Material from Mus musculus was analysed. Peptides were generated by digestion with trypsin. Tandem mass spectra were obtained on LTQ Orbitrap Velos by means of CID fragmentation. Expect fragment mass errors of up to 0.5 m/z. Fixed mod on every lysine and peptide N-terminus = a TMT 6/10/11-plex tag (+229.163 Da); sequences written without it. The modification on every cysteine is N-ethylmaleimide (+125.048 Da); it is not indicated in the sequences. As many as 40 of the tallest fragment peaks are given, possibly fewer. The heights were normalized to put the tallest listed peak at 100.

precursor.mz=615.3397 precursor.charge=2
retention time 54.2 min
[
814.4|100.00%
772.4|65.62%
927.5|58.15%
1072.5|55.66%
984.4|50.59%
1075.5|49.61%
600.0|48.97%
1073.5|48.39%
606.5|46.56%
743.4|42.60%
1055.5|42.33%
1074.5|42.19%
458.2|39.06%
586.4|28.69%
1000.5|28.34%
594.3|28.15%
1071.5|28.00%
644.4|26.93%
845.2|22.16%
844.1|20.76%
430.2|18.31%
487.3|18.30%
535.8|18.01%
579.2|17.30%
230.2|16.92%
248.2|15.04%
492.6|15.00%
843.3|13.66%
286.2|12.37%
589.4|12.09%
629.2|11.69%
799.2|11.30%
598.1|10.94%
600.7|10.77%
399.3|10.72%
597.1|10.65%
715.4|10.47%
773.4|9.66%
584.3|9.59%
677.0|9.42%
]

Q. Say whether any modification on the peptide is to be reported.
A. No, none.

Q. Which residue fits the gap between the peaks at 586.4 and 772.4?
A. With a residue mass of 186.1, tryptophan (W) matches the gap of 186.0.

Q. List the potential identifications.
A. CWVALGAR
Certainty: 99%
Competing matches: none

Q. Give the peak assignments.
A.
487.3	y5
586.4	y6
772.4	y7
458.2	b1
644.4	b2
743.4	b3
814.4	b4
927.5	b5
984.4	b6
1055.5	b7
286.2	y3-NH3
399.3	y4-NH3
430.2	a1
715.4	a3
606.5	p-H2O++
773.4	y7 isotope

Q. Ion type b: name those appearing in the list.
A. b1, b2, b3, b4, b5, b6 and b7.

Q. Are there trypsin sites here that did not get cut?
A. None.

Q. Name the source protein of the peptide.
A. Mannosyl-oligosaccharide glucosidase (Mogs, Q80UM7), residues 599 to 606.